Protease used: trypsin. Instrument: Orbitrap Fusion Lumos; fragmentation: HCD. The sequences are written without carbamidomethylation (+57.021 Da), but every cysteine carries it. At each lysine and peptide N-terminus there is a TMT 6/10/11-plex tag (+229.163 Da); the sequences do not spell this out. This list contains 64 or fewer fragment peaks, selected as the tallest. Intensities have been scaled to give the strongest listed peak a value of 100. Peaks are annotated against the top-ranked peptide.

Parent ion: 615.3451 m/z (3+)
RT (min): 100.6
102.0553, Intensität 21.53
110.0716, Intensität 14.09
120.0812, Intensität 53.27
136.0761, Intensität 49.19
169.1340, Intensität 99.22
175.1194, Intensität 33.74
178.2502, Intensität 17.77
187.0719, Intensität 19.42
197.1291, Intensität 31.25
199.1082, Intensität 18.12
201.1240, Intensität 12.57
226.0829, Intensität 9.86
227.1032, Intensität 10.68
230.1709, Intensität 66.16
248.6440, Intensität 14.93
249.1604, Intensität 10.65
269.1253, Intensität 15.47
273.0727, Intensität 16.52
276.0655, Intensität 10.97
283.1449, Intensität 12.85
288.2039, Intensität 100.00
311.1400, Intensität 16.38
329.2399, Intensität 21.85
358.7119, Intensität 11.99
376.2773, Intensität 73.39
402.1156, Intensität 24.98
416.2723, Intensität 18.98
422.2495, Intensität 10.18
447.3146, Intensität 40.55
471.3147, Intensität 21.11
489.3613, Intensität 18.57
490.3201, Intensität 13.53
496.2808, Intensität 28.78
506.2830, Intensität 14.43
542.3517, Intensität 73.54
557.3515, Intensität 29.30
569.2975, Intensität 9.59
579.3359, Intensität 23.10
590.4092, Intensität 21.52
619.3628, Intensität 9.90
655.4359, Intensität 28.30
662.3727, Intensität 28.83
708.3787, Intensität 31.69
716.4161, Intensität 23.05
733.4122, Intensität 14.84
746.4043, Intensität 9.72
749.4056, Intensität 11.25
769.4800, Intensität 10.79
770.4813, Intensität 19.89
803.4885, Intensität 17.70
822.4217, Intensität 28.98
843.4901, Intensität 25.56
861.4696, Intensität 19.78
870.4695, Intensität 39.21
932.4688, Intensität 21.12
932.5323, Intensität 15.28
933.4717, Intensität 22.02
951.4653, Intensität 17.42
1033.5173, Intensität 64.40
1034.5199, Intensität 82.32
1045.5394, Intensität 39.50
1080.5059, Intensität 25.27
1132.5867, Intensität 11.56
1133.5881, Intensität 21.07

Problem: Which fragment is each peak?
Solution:
mz,ion
102.0553,E immonium
120.0812,F immonium
175.1194,y1
230.1709,whole tag
288.2039,y2
506.2830,b2
662.3727,b4
733.4122,b5
861.4696,b6
870.4695,y7

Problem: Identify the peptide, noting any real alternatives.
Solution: {"FEVGAQIPENELLR": "confident"}

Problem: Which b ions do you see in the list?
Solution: b2, b4, b5 and b6.

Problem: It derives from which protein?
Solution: Transport permease protein (Dhaf_4466, B8FVR7), residues 152 to 165.

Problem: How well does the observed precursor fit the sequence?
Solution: The expected m/z is 615.3420, making the error +5.0 ppm.